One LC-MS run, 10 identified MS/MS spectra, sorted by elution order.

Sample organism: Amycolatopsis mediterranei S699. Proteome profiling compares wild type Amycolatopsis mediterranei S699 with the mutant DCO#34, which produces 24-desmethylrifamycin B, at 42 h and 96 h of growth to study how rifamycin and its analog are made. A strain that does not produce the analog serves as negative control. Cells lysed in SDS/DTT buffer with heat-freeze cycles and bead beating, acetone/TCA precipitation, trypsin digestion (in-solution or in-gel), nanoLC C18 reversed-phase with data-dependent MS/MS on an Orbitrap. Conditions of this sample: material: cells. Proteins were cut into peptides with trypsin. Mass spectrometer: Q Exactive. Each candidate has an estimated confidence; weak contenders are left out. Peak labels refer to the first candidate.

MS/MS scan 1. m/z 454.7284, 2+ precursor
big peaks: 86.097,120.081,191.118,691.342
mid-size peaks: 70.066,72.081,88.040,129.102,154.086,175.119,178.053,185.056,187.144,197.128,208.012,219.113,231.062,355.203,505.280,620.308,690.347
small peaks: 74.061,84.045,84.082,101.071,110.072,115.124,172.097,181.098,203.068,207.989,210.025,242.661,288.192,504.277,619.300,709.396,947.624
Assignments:
175.12	y1 +R
504.28	y4 +EVT
619.30	y5 +D
690.35	y6 +A
219.11	b2 +AF
191.12	a2
72.08	Imm-V
74.06	Imm-T
84.05	Imm-E-H2O
88.04	Imm-D
120.08	Imm-F
Sequence: AFADEVTR
Probability correct: 98%
Next best: none found
Calculated mass: 907.4399 Da
Error: +2.5 ppm
Backbone bonds with an ion: 4 of 7
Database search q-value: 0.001
Observed mass: 907.442 Da

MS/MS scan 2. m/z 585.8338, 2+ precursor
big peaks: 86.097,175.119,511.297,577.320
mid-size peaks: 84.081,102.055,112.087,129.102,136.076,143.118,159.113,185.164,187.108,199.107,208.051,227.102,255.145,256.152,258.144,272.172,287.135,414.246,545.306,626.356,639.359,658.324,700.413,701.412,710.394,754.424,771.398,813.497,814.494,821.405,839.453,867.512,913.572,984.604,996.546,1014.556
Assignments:
175.12	y1 +R
545.31	y5
1014.56	y9
626.36	b5
754.42	b7 +AG
867.51	b8 +I
996.55	b9 +E
287.14	y2-NH3
577.32	precursor-NH3^2
86.10	Imm-L/I
102.06	Imm-E
112.09	Imm-R-NH3
Sequence: RVQIEAGIER
Probability correct: 99%
Next best: none found
Calculated mass: 1169.6517 Da
Error: +1.2 ppm
Backbone bonds with an ion: 5 of 9
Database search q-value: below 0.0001
Observed mass: 1169.653 Da
Probable second peptide in the scan: KVATEEYPEAGAPAAPR (3+, m/z 586.30): y2 272.17, y4 414.25, y5 511.30, y7 639.36, y8 710.39, b7 821.41

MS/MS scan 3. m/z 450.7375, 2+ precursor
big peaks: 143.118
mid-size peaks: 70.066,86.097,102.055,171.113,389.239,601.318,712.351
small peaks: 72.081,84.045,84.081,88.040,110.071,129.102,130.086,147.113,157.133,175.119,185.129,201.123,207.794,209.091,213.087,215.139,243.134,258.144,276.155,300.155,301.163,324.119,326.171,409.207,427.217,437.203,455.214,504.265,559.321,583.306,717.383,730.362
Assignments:
147.11	y1 +K
276.16	y2 +E
389.24	y3 +L
504.27	y4 +D
601.32	y5 +P
301.16	y5^2
730.36	y6 +E
171.11	b2 +GL
300.16	b3 +E
129.10	y1-H2O
130.09	y1-NH3
258.14	y2-H2O
583.31	y5-H2O
712.35	y6-H2O
143.12	a2
213.09	internal-PD
215.14	internal-LE-CO
243.13	internal-LE
326.17	internal-PDL
455.21	internal-LEPD
70.07	Imm-P
84.05	Imm-E-H2O
84.08	Imm-K-NH3
86.10	Imm-L/I
88.04	Imm-D
102.06	Imm-E
Sequence: GLEPDLEK
Probability correct: 99%
Next best: none found
Calculated mass: 899.4600 Da
Error: +0.5 ppm
Backbone bonds with an ion: 6 of 7
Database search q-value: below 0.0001
Observed mass: 899.460 Da

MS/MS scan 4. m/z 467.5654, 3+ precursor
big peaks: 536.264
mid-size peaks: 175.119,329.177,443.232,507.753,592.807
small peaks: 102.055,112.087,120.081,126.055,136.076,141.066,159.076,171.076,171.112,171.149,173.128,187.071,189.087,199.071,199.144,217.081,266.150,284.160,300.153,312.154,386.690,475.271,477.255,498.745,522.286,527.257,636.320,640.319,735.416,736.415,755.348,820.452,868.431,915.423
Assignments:
175.12	y1 +R
329.18	y4^2 +YYR
386.69	y5^2 +D
443.23	y6^2 +L
507.75	y7^2 +E
536.26	y8^2 +G
592.81	y9^2 +I
636.32	y10^2 +S
217.08	b2 +ES
477.26	y3-NH3
640.32	y4-NH3
755.35	y5-NH3
868.43	y6-NH3
498.75	y7-H2O^2
527.26	y8-H2O^2
199.07	b2-H2O
312.15	b3-H2O
102.06	a1
189.09	a2
159.08	internal-GE-CO
171.11	internal-IG
187.07	internal-GE
300.15	internal-IGE
112.09	Imm-R-NH3
136.08	Imm-Y
Sequence: ESIGELDYYRR
Probability correct: 99%
Next best: none found
Calculated mass: 1399.6732 Da
Error: +0.8 ppm
Backbone bonds with an ion: 8 of 10
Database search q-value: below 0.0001
Observed mass: 1399.674 Da

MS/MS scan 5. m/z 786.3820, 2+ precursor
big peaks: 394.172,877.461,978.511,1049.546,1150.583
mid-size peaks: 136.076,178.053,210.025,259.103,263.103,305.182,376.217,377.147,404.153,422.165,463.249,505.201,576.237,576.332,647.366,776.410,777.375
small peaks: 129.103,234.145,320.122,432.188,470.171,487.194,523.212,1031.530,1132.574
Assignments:
234.15	y2 +SK
305.18	y3 +A
376.22	y4 +A
463.25	y5 +S
576.33	y6 +L
647.37	y7 +A
776.41	y8 +E
877.46	y9 +T
978.51	y10 +T
1049.55	y11 +A
1150.58	y12 +T
259.10	b4
422.17	b5 +Y
523.21	b6 +T
129.10	y1-H2O
1031.53	y11-H2O
1132.57	y12-H2O
404.15	b5-H2O
505.20	b6-H2O
576.24	b7-H2O
394.17	a5
777.38	precursor-H2O^2
136.08	Imm-Y
Sequence: SGGGYTATTEALSAASK
Probability correct: 99%
Next best: none found
Calculated mass: 1570.7475 Da
Error: +1.3 ppm
Backbone bonds with an ion: 12 of 16
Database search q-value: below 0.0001
Observed mass: 1570.749 Da

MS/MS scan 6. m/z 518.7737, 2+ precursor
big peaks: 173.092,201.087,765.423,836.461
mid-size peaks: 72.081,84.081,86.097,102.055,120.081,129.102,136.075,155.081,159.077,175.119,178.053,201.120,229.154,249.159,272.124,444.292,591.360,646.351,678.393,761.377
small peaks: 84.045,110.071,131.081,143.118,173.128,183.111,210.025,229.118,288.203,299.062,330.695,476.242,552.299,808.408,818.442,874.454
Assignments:
175.12	y1 +R
288.20	y2 +I
444.29	y4 +GV
591.36	y5 +F
678.39	y6 +S
765.42	y7 +S
836.46	y8 +A
201.09	b2 +AE
272.12	b3 +A
330.70	y6-H2O^2
173.09	a2
131.08	internal-AS-CO
159.08	internal-AS
72.08	Imm-V
84.05	Imm-E-H2O
86.10	Imm-L/I
102.06	Imm-E
120.08	Imm-F
Sequence: AEASSFGVIR
Probability correct: 99%
Next best: none found
Calculated mass: 1035.5349 Da
Error: -2.0 ppm
Backbone bonds with an ion: 7 of 9
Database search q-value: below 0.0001
Observed mass: 1035.533 Da

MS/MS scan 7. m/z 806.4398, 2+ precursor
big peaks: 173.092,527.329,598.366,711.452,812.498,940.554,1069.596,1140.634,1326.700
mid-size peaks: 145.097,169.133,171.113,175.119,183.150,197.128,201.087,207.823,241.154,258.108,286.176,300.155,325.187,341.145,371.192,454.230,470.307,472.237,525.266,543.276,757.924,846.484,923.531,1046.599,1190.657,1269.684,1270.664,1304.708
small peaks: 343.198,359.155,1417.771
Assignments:
175.12	y1 +R
470.31	y4 +PVV
527.33	y5 +G
598.37	y6 +A
711.45	y7 +L
812.50	y8 +T
940.55	y9 +Q
1069.60	y10 +E
1140.63	y11 +A
1269.68	y12 +E
1326.70	y13 +G
173.09	b2 +TA
286.18	b3 +L
343.20	b4 +G
472.24	b5 +E
543.28	b6 +A
923.53	y9-NH3
325.19	b4-H2O
454.23	b5-H2O
525.27	b6-H2O
145.10	a2
169.13	internal-PV-CO
171.11	internal-LG
197.13	internal-PV
201.09	internal-EA
258.11	internal-EQ
300.16	internal-LGE
341.15	internal-EQT-H2O
359.16	internal-EQT
371.19	internal-ALGE
Sequence: TALGEAEQTLAGPVVR
Probability correct: 99%
Next best: none found
Calculated mass: 1610.8628 Da
Error: +1.4 ppm
Backbone bonds with an ion: 12 of 15
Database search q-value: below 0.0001
Observed mass: 1610.865 Da

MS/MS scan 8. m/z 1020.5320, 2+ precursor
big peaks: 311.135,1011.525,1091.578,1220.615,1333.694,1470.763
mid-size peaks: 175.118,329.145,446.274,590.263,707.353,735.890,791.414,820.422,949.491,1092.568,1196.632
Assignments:
175.12	y1 +R
446.27	y4 +TLG
1091.58	y10
1220.62	y11 +E
1333.69	y12 +I
1470.76	y13 +H
735.89	y13^2
329.15	b3 +EQA
707.35	b6 +LQH
820.42	b7 +I
949.49	b8 +E
791.41	y14-NH3^2
311.14	b3-H2O
1011.53	precursor-H2O^2
Sequence: EQALQHIEAAQFEVTLGR
Probability correct: 90%
Next best: none found
Calculated mass: 2039.0436 Da
Error: +2.9 ppm
Backbone bonds with an ion: 7 of 17
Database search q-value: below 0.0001
Observed mass: 2039.049 Da

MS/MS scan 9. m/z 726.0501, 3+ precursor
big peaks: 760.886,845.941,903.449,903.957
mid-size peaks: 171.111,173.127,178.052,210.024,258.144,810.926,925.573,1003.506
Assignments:
760.89	y14^2
845.94	y16^2 +AV
903.45	y17^2 +D
1003.51	y19^2 +SL
171.11	b2 +GL
258.14	b3 +S
903.96	y17^2 iso1
Sequence: GLSLDAVVEAVQAGFTEGTRR
Probability correct: 90%
Next best: none found
Calculated mass: 2175.1284 Da
Error: +0.0 ppm
Backbone bonds with an ion: 5 of 20
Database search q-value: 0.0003
Observed mass: 2175.128 Da

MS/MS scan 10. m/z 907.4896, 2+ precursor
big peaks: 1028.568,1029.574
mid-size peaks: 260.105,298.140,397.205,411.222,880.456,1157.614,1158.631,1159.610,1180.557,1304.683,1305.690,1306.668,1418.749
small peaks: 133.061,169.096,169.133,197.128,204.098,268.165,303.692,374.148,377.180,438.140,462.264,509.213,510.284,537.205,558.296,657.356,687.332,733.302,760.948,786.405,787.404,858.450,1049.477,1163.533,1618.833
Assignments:
462.26	y4
1028.57	y10
1157.61	y11 +E
1304.68	y12 +F
197.13	b2 +VP
268.17	b3 +A
397.21	b4 +E
510.28	b5 +L
657.36	b6 +F
786.41	b7 +E
169.13	a2
298.14	internal-PAE
411.22	internal-PAEL
687.33	internal-PAELFE
Sequence: VPAELFEPGEALVSVTR
Probability correct: 90%
Next best: none found
Calculated mass: 1812.9622 Da
Error: +1.4 ppm
Backbone bonds with an ion: 7 of 16
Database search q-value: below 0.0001
Observed mass: 1812.965 Da